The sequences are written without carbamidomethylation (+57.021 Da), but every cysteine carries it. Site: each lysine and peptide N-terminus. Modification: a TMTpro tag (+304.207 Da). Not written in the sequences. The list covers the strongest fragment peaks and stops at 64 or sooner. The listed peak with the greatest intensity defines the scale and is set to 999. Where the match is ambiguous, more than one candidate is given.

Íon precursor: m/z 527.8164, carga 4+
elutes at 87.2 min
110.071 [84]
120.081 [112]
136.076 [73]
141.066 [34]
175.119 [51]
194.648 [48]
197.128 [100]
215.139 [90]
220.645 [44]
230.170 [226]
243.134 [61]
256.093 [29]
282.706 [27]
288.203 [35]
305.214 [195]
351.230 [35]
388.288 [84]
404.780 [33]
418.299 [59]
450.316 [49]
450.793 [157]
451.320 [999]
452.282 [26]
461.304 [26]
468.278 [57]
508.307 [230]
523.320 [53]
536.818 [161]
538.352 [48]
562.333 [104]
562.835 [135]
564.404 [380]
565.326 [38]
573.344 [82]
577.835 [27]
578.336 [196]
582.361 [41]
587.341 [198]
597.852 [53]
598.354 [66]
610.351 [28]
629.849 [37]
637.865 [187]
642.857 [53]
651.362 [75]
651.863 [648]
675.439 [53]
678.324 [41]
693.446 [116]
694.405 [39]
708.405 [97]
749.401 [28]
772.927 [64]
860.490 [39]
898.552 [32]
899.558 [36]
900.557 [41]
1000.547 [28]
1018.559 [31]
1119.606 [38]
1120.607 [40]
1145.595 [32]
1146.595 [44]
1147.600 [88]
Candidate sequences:
1) YKDGTELELK - secure
Mods: only the fixed ones
Molecular formula: C77[13C]21H161N15[15N]6O28
Precursor mass error: +0.9 ppm
Matched intensity: 60%
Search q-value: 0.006
Protein match: Delta(14)-sterol reductase LBR (LBR, Q14739)
Location: 41-50
Neutral mass: 2107.236 Da
Order not shown by the fragments: none
Marked peaks:
110.071 [84] ?
120.081 [112] ?
136.076 [73] imm. Y
141.066 [34] ?
175.119 [51] ?
194.648 [48] ?
197.128 [100] ?
215.139 [90] int EL-CO
220.645 [44] ?
230.170 [226] ?
243.134 [61] int EL
256.093 [29] ?
282.706 [27] y(2)(2+)
288.203 [35] ?
305.214 [195] whole tag
351.230 [35] ?
388.288 [84] ?
404.780 [33] ?
418.299 [59] ?
450.316 [49] ?
450.793 [157] b(2)(2+)
451.320 [999] y(1)
452.282 [26] ?
461.304 [26] ?
468.278 [57] b(1)
508.307 [230] b(3)(2+)
523.320 [53] ?
536.818 [161] b(4)(2+)
538.352 [48] ?
562.333 [104] ?
562.835 [135] ?
564.404 [380] y(2)
565.326 [38] ?
573.344 [82] ?
577.835 [27] ?
578.336 [196] b(5)-H2O(2+)
582.361 [41] ?
587.341 [198] b(5)(2+)
597.852 [53] ?
598.354 [66] ?
610.351 [28] ?
629.849 [37] ?
637.865 [187] ?
642.857 [53] b(6)-H2O(2+)
651.362 [75] ?
651.863 [648] b(6)(2+)
675.439 [53] y(3)-H2O
678.324 [41] ?
693.446 [116] y(3)
694.405 [39] ?
708.405 [97] b(7)(2+)
749.401 [28] ?
772.927 [64] b(8)(2+)
860.490 [39] ?
898.552 [32] ?
899.558 [36] ?
900.557 [41] ?
1000.547 [28] ?
1018.559 [31] ?
1119.606 [38] ?
1120.607 [40] ?
1145.595 [32] ?
1146.595 [44] ?
1147.600 [88] ?

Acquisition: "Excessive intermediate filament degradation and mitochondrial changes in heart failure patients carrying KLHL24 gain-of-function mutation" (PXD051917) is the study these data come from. The sample was sourced from Homo sapiens. The protein sample was treated with trypsin for digestion. Spectra were acquired by HCD fragmentation; the instrument was Orbitrap Exploris 480.